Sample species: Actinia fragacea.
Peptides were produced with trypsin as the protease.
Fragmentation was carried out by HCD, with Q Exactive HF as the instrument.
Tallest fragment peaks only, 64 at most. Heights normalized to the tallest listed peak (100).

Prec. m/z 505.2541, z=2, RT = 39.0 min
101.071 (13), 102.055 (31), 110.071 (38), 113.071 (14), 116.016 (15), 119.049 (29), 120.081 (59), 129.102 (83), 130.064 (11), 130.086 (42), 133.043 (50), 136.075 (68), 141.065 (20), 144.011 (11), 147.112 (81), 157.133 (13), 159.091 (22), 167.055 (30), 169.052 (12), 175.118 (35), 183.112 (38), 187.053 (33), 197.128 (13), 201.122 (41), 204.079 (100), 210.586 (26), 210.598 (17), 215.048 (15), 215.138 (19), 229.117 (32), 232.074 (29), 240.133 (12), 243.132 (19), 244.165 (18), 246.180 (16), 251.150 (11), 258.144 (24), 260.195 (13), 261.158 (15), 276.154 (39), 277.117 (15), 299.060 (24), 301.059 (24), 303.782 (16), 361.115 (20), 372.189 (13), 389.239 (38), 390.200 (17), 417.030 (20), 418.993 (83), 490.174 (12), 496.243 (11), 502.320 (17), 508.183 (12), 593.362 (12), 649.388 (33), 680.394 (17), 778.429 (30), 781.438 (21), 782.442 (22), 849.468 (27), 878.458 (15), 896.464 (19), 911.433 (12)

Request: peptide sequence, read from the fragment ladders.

Precursor m/z 505.2541 at 2+ works out to 1008.494 Da neutral mass.

For the y series, read from the C-terminus and start from water plus a proton (19.018):
y1 147.112: +128.094 = K
y2 276.154: +129.042 = E
y3 389.239: +113.085 = L/I
y4 502.320: +113.081 = L/I
y5 649.388: +147.068 = F
y6 778.429: +129.041 = E
y7 849.468: +71.039 = A
End of the y ladder to MH+: 160.03 = C(+57.02)

The b-ion series, read from the N-terminus, with a start of 1.007 (one proton):
b2 232.074: +231.067 = a gap that may be A + C(+57.02) (this step gives no order)
b3 361.115: +129.041 = E
b4 508.183: +147.068 = F

So the match is C(+57.02)AEFLLEK, and its mass works out to 1008.495 Da. The steps do not tell L from I, so the letters chosen there are not shown by the ladders.

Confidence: near certain
Interpreted peaks: 102.055 (immonium E), 120.081 (immonium F), 129.102 (y1-H2O), 130.086 (y1-NH3), 133.043 (a1), 147.112 (y1), 204.079 (a2), 232.074 (b2), 258.144 (y2-H2O), 276.154 (y2), 361.115 (b3), 372.189 (EFL-H2O internal), 389.239 (y3), 390.200 (EFL internal), 490.174 (b4-H2O), 496.243 (prec-H2O²⁺), 502.320 (y4), 508.183 (b4), 649.388 (y5), 778.429 (y6), 849.468 (y7)